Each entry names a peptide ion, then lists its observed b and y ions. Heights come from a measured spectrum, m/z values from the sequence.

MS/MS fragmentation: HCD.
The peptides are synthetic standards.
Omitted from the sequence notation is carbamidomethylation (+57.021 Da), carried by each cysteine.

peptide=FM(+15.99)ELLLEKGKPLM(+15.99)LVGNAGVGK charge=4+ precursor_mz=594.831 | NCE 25
863.998:3[y17++]  814.478:8[y9]  807.456:6[y16++]  763.406:5[b6]  744.071:51[b21+++]  743.750:35[y21+++]
742.935:10[y15++]  701.394:12[y8]  694.738:100[y20+++]  692.041:3[b19+++]  678.887:12[y14++]  651.724:7[y19+++]
650.322:7[b5]  614.029:5[y18+++]  603.334:10[b10++]  602.326:38[y7]  592.333:14[b15+++]  586.329:10[y12++]
576.334:8[y17+++]  559.310:15[b14+++]  538.640:3[y16+++]  537.238:5[b4]  521.616:7[b13+++]  495.625:2[y15+++]
481.260:2[y10++]  431.261:2[y5]  424.154:4[b3]  360.224:2[y4]  351.201:2[y8++]  295.111:17[b2]
204.134:7[y2]  147.113:4[y1]

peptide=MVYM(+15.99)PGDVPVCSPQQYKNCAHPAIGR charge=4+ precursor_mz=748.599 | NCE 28
1639.812:2[y14]  1286.642:4[y11]  1226.086:7[y22++]  1177.560:4[y21++]  1149.049:4[y20++]  1123.579:4[y10]
1105.506:1[b10]  1091.536:5[y19++]  1042.002:100[y18++]  995.484:10[y9]  993.475:9[y17++]  943.941:27[y16++]
909.384:11[b8]  881.441:6[y8]  866.739:1[y23+++]  863.926:20[y15++]  820.410:34[y14++]  817.727:67[y22+++]
810.316:4[b7]  785.376:3[y21+++]  771.883:2[y13++]  728.026:9[y19+++]  721.410:4[y7]  707.854:5[y12++]
695.004:50[y18+++]  662.653:3[y17+++]  643.825:7[y11++]  638.268:1[b5]  629.630:6[y16+++]  576.286:5[y15+++]
562.293:4[y10++]  547.276:14[y14+++]  541.215:20[b4]  513.314:48[y5]  498.246:2[y9++]  416.262:2[y4]
394.180:49[b3]  345.224:3[y3]  325.690:2[y6++]  257.161:5[y5++]  232.140:8[y2]  231.116:31[b2]
175.119:5[y1]

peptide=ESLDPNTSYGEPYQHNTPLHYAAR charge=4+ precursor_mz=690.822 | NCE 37
1567.776:7[y13]  1470.724:5[y12]  1307.660:7[y11]  1179.602:44[y10]  1110.017:2[y19++]  1052.995:7[y18++]
1042.543:56[y9]  1002.472:16[y17++]  958.956:18[y16++]  928.500:37[y8]  877.424:27[y15++]  848.913:3[y14++]
844.368:3[b8]  827.452:94[y7]  784.392:100[y13++]  757.336:2[b7]  735.865:9[y12++]  730.399:11[y6]
656.289:2[b6]  654.334:10[y11++]  639.639:2[y16+++]  617.315:41[y5]  590.305:31[y10++]  523.264:24[y13+++]
521.775:3[y9++]  480.257:58[y4]  464.754:3[y8++]  445.193:7[b4]  414.230:8[y7++]  393.872:3[y10+++]
365.703:2[y6++]  330.166:2[b3]  317.193:24[y3]  309.161:19[y5++]  246.156:11[y2]  217.082:28[b2]
175.119:26[y1]